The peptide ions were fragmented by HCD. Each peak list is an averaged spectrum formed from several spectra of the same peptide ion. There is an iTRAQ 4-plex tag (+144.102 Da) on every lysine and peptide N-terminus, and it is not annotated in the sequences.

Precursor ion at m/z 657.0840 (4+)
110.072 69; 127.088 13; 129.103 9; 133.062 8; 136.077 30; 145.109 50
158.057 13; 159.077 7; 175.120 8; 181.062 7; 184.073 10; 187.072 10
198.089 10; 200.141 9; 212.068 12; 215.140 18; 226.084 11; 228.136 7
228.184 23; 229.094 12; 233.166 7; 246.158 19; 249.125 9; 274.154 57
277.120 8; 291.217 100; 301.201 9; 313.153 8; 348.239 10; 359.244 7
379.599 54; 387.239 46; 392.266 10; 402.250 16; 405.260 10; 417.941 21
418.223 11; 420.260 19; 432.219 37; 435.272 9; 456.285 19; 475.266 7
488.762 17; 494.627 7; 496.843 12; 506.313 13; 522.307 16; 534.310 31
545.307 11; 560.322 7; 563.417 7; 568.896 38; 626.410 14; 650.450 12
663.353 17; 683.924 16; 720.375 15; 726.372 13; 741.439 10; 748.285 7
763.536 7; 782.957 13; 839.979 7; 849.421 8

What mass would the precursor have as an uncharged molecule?
2624.307 Da, i.e. (m/z − 1.00728) × 4.

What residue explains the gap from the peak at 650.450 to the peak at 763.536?
Here the gap is 113.086, a match for leucine or isoleucine (L/I) with its residue mass of 113.084.

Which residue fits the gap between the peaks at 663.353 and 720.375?
The distance between the peaks is 57.022, which fits the residue mass of glycine (G), 57.021.

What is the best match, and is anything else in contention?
{"EIFEGENT[+79.9663]DDDTKLSKK": "secure, 99%"}

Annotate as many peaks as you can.
| m/z | ion |
|---|---|
| 145.109 | tag ion |
| 159.077 | int. EG-28 |
| 187.072 | int. EG |
| 246.158 | a1 |
| 249.125 | int. FE-28 |
| 274.154 | b1 |
| 277.120 | int. FE |
| 291.217 | y1 |
| 359.244 | a2 |
| 379.599 | y6^3 |
| 387.239 | b2 |
| 417.941 | y7^3 |
| 456.285 | y8^3 |
| 494.627 | y9^3 |
| 506.313 | a3 |
| 534.310 | b3 |
| 563.417 | y2 |
| 568.896 | y6^2 |
| 626.410 | y7^2 |
| 650.450 | y3 |
| 663.353 | b4 |
| 683.924 | y8^2 |
| 720.375 | b5 |
| 741.439 | y9^2 |
| 763.536 | y4 |
| 782.957 | y10-98^2 |
| 839.979 | y11-98^2 |
| 849.421 | b6 |

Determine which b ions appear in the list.
b1, b2, b3, b4, b5 and b6.

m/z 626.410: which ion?
The peak at m/z 626.410 is y7^2: the last 7 residues (DTKLSKK), charge 2+.

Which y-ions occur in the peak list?
y1, y2, y3, y4, y6, y7, y8 and y9.